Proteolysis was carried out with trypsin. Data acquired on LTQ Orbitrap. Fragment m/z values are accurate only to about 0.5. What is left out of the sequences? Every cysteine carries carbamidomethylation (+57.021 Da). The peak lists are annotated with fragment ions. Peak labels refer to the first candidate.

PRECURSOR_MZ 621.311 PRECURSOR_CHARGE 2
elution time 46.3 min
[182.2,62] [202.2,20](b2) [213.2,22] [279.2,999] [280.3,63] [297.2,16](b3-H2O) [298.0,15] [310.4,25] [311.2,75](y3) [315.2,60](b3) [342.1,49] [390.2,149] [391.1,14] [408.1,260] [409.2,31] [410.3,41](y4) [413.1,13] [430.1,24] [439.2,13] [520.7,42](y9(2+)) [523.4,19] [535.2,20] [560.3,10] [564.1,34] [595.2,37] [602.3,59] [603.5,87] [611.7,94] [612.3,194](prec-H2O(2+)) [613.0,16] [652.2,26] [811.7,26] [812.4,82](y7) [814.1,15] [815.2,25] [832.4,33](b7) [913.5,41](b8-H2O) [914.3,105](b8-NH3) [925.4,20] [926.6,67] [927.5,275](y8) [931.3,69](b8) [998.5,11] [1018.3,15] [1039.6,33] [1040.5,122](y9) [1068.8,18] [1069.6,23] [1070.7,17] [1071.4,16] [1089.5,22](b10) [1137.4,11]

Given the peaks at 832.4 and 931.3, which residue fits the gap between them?
gap=98.9; residue=valine (V); residue mass=99.1

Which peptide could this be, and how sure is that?
- NSLDCEIVSAK(+6.02) [confident]

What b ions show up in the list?
b2, b3, b7, b8 and b10.

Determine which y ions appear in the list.
y3, y4, y7, y8 and y9.

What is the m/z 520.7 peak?
At m/z 520.7 the ion is y9(2+), which denotes the last 9 residues (LDCEIVSAK), charge 2+.

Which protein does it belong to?
Adenylyl cyclase-associated protein 1 (Cap1, P40124), residues 422 to 432.